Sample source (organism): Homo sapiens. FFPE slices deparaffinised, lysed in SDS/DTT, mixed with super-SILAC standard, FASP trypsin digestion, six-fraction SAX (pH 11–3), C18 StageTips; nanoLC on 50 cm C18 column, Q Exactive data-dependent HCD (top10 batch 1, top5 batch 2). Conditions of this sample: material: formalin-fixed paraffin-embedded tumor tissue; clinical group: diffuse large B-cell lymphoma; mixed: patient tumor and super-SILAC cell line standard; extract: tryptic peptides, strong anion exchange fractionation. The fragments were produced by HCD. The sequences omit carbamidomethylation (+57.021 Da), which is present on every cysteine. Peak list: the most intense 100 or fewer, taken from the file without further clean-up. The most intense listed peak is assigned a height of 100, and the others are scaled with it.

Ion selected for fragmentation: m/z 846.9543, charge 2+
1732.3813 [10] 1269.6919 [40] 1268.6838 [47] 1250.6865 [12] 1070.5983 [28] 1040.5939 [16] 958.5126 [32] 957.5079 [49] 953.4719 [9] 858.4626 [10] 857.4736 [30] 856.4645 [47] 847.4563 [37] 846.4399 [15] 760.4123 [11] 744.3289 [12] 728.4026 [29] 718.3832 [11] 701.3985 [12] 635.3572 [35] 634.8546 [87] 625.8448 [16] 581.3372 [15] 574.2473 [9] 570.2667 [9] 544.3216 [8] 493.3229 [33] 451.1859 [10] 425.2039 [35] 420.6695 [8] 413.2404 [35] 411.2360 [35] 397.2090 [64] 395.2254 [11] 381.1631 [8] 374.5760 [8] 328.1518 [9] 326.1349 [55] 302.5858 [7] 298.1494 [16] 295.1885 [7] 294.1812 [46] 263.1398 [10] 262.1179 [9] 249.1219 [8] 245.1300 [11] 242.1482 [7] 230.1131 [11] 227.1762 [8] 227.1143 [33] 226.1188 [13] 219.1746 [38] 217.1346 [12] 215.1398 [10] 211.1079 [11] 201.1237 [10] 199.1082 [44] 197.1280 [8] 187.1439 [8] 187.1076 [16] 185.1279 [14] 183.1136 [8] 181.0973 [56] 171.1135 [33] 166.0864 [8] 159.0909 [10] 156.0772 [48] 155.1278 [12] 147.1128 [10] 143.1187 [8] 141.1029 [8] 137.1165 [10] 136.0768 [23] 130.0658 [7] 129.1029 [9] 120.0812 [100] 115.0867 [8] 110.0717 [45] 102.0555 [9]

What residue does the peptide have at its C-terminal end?
Histidine [H].

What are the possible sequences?
[Gln->pyro-Glu]-QVDVPTLTGAFGILAAH
Match probability: 0.99

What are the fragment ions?
156.0772  y1
227.1143  y2
298.1494  y3
411.2360  y4
581.3372  y6
728.4026  y7
856.4645  y9
957.5079  y10
1070.5983  y11
1268.6838  y13
634.8546  y13++
211.1079  b2
326.1349  b3
425.2039  b4
1250.6865  y13-H2O
625.8448  y13-H2O++
718.3832  b7-H2O
183.1136  a2
397.2090  a4
143.1187  int(GI-CO)
171.1135  int(GI)
181.0973  int(PT-H2O)
185.1279  int(LA)
187.1439  int(TL-CO)
197.1280  int(VP)
199.1082  int(PT)
215.1398  int(TL)
227.1762  int(IL)
230.1131  int(TGA)
413.2404  int(PTLT)
110.0717  Imm-H
120.0812  Imm-F
635.3572  y13++ 13C
857.4736  y9 13C
958.5126  y10 13C
1269.6919  y13 13C

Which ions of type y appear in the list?
y1, y2, y3, y4, y6, y7, y9, y10, y11 and y13.